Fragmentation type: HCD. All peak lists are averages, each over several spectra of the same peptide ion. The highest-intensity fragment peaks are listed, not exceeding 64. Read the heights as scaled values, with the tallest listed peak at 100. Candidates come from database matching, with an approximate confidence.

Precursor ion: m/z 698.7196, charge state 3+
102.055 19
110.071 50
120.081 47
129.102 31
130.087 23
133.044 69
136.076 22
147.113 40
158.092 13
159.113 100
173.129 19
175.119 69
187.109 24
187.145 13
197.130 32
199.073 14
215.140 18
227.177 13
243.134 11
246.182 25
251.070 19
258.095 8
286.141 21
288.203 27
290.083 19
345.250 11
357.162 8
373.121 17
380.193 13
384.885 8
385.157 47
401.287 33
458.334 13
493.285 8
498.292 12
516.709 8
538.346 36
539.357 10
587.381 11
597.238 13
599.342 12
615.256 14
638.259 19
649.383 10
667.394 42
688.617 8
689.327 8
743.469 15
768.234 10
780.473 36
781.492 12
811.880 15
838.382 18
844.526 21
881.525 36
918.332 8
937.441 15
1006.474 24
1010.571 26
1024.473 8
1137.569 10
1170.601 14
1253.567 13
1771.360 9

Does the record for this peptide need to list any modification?
No, nothing to report.

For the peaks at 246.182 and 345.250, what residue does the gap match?
The match is valine (V): gap 99.068, residue mass 99.068.

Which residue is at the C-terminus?
That is lysine (K).

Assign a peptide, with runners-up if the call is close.
SVGQGEHELSILTGVELVVK, probability 99%

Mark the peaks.
imm. E at 102.06 | imm. H at 110.07 | y1-18 at 129.10 | y1-17 at 130.09 | y1 at 147.11 | a2 at 159.11 | y3^2 at 173.13 | b2 at 187.11 | y2 at 246.18 | internal GVE at 286.14 | y3 at 345.25 | internal HEL at 380.19 | y4 at 458.33 | y5 at 587.38 | y7 at 743.47 | y8 at 844.53 | b9 at 937.44 | b10-18 at 1006.47 | b10 at 1024.47 | b11 at 1137.57

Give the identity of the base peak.
The signal at m/z 159.113 corresponds to a2, namely the first 2 residues (SV), charge 1+, minus CO.

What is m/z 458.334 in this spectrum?
Identity of m/z 458.334: y4 - the last 4 residues (LVVK), charge 1+.

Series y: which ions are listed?
y1, y2, y3, y4, y5, y7 and y8.